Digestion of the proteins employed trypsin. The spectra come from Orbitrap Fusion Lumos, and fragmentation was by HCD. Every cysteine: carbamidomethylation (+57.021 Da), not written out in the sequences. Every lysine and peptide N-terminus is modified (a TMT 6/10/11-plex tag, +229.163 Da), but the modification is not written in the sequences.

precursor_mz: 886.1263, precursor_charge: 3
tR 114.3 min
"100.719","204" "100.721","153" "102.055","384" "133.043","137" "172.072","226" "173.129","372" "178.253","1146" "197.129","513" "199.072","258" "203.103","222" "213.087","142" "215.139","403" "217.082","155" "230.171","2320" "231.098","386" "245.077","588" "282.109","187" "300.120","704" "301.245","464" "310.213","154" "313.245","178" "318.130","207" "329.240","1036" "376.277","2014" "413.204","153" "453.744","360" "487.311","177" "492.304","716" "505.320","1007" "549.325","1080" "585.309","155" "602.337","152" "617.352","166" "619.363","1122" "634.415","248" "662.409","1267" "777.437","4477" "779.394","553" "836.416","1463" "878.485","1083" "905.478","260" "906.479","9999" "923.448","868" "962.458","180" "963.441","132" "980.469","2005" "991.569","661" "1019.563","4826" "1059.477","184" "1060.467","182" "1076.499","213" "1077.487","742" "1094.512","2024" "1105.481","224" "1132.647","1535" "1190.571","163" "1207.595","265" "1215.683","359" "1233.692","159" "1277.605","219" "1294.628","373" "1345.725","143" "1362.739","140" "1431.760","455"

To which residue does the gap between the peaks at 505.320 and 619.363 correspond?
Spacing 114.043 -> asparagine (N), residue mass 114.043.

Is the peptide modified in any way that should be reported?
No reportable modification.

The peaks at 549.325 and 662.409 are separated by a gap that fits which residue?
Observed 113.084, residue mass 113.084, matched to leucine or isoleucine (L/I).

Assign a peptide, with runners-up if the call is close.
1) VYGLDEILTESINGSGCNEK | confident, 99%

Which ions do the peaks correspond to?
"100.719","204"[n/a] "100.721","153"[n/a] "102.055","384"[E immonium] "133.043","137"[C(cam) immonium] "172.072","226"[internal NG] "173.129","372"[n/a] "178.253","1146"[n/a] "197.129","513"[internal LT-H2O] "199.072","258"[internal ES-H2O] "203.103","222"[internal TE-CO] "213.087","142"[internal TE-H2O] "215.139","403"[internal LT] "217.082","155"[internal ES] "230.171","2320"[cleaved tag] "231.098","386"[internal TE] "245.077","588"[internal DE] "282.109","187"[n/a] "300.120","704"[internal TES-H2O] "301.245","464"[a1] "310.213","154"[n/a] "313.245","178"[n/a] "318.130","207"[internal TES] "329.240","1036"[b1] "376.277","2014"[y1] "413.204","153"[n/a] "453.744","360"[n/a] "487.311","177"[y2-H2O] "492.304","716"[b2] "505.320","1007"[y2] "549.325","1080"[b3] "585.309","155"[n/a] "602.337","152"[y3-NH3] "617.352","166"[n/a] "619.363","1122"[y3] "634.415","248"[a4] "662.409","1267"[b4] "777.437","4477"[b5] "779.394","553"[y4] "836.416","1463"[y5] "878.485","1083"[a6] "905.478","260"[n/a] "906.479","9999"[b6] "923.448","868"[y6] "962.458","180"[y7-H2O] "963.441","132"[y7-NH3] "980.469","2005"[y7] "991.569","661"[a7] "1019.563","4826"[b7] "1059.477","184"[n/a] "1060.467","182"[n/a] "1076.499","213"[y8-H2O] "1077.487","742"[y8-NH3] "1094.512","2024"[y8] "1105.481","224"[n/a] "1132.647","1535"[b8] "1190.571","163"[y9-NH3] "1207.595","265"[y9] "1215.683","359"[b9-H2O] "1233.692","159"[b9] "1277.605","219"[y10-NH3] "1294.628","373"[y10] "1345.725","143"[n/a] "1362.739","140"[b10] "1431.760","455"[b11-H2O]

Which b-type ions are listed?
b1, b2, b3, b4, b5, b6, b7, b8, b9 and b10.

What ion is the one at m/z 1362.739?
The peak at m/z 1362.739 comes from b10, that is, the first 10 residues (VYGLDEILTE), charge 1+.

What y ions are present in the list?
y1, y2, y3, y4, y5, y6, y7, y8, y9 and y10.